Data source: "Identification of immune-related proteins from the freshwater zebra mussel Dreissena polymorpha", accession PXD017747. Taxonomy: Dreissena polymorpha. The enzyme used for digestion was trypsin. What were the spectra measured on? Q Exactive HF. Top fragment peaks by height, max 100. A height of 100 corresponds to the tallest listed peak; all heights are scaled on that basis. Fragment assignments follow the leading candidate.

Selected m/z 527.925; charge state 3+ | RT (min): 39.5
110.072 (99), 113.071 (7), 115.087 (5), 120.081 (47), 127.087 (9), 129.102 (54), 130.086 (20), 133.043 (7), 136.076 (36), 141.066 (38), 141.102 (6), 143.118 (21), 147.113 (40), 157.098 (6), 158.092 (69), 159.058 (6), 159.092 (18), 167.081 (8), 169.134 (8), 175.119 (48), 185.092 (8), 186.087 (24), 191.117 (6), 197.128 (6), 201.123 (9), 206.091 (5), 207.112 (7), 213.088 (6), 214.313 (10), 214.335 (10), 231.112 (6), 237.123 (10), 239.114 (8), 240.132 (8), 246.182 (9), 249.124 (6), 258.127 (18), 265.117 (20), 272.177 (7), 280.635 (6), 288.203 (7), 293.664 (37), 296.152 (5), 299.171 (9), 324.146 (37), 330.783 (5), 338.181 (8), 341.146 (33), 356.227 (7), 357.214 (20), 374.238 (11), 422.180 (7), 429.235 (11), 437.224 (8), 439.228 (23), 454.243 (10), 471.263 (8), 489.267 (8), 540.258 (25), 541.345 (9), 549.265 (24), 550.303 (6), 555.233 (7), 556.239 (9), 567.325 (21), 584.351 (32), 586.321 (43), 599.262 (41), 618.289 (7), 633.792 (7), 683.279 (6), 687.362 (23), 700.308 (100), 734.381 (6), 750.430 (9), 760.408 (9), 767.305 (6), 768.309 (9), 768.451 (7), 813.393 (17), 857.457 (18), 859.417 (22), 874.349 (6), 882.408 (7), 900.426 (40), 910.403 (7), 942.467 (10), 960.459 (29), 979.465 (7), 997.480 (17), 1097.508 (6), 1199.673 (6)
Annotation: 147.113: y1 | 246.182: y2 | 374.238: y3 | 489.267: y4 | 586.321: y5 | 293.664: y5^2+ | 687.362: y6 | 859.417: y8 | 960.459: y9 | 1097.508: y10 | 549.265: y10^2+ | 186.087: b2 | 299.171: b3 | 129.102: y1-H2O | 130.086: y1-NH3 | 356.227: y3-H2O | 357.214: y3-NH3 | 471.263: y4-H2O | 942.467: y9-H2O | 540.258: y10-H2O^2+ | 633.792: y11-NH3^2+ | 158.092: a2 | 341.146: internal PDQ | 110.072: immonium H | 159.092: immonium W
Top candidate: NALWHTGDTPDQVK, 0.99
Modified residues: none | Calculated mass: 1580.7583 Da | Matched intensity: 41% | Backbone bonds with an ion: 11 of 13 | Protein: Thrombospondin (DPMN_108994, A0A9D4QLI8) | Protein positions: 905-918 | Species: Dreissena polymorpha | Residues whose order the peaks leave open: N1-A2, G7-D8